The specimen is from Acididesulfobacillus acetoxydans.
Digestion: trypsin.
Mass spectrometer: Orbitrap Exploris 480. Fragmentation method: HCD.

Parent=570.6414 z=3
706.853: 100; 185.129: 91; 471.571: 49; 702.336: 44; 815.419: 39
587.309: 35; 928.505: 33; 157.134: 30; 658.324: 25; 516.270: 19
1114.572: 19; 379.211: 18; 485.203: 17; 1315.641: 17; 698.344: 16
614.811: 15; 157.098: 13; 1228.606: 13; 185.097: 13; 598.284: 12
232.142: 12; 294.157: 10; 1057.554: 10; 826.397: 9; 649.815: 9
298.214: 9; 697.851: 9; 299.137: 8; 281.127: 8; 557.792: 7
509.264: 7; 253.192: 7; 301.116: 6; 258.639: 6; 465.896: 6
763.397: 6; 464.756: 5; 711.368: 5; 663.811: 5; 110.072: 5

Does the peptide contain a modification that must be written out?
Negative.

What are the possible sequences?
IAIPSNGELLDAHFGR
Estimated confidence: 99%

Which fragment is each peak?
y13^2 at 706.853; b2 at 185.129; y13^3 at 471.571; y6 at 702.336; y7 at 815.419; y5 at 587.309; y8 at 928.505; a2 at 157.134; y12^2 at 658.324; y4 at 516.270; y10 at 1114.572; y3 at 379.211; internal-PSNGE at 485.203; y12 at 1315.641; y13-NH3^2 at 698.344; y11^2 at 614.811; y11 at 1228.606; internal-PSNGEL at 598.284; y2 at 232.142; y5^2 at 294.157; y9 at 1057.554; y12-NH3^2 at 649.815; b3 at 298.214; y13-H2O^2 at 697.851; internal-PSN at 299.137; internal-PSN-H2O at 281.127; y10^2 at 557.792; y14^3 at 509.264; internal-NGE at 301.116; y4^2 at 258.639; y14^2 at 763.397; y8^2 at 464.756; immonium H at 110.072